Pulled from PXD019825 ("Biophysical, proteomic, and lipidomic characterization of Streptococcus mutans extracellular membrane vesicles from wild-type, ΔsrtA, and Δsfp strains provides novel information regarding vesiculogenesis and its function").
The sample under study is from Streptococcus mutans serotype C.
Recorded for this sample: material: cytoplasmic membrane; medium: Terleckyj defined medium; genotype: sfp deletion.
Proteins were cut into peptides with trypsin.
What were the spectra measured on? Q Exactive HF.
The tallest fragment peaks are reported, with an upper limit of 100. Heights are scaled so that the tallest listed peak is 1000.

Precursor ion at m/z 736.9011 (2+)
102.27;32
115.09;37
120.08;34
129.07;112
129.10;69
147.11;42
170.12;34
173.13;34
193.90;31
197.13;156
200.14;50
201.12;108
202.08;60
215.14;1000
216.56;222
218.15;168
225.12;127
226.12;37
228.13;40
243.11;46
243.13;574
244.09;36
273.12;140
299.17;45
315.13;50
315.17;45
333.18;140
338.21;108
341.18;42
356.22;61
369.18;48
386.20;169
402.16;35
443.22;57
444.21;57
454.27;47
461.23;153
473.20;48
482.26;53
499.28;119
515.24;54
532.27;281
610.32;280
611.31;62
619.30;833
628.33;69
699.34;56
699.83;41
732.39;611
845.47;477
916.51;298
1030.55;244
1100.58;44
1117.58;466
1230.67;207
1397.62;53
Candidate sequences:
1. EILSNALISAQDAK | 99%
PTMs: none
Formula: C63H109N17O23
Precursor mass error: -0.4 ppm
Intensity explained: 84%
Backbone bonds with an ion: 12 of 13
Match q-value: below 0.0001
From protein: 5'-nucleotidase C-terminal domain-containing protein (IGS65_002255, A0AAX1K3E7)
Residues whose order the peaks leave open: E1-I2
Labelled peaks:
147.11  y1
218.15  y2
333.18  y3
461.23  y4
532.27  y5
619.30  y6
732.39  y7
845.47  y8
916.51  y9
1030.55  y10
1117.58  y11
1230.67  y12
243.13  b2
356.22  b3
628.33  b6
129.10  y1-18
200.14  y2-18
201.12  y2-17
315.17  y3-18
443.22  y4-18
444.21  y4-17
515.24  y5-17
225.12  b2-18
338.21  b3-18
610.32  b6-18
611.31  b6-17
215.14  a2
202.08  internal SN
244.09  internal QD
273.12  internal SNA
299.17  internal NAL
315.13  internal AQD
386.20  internal LSNA
402.16  internal SAQD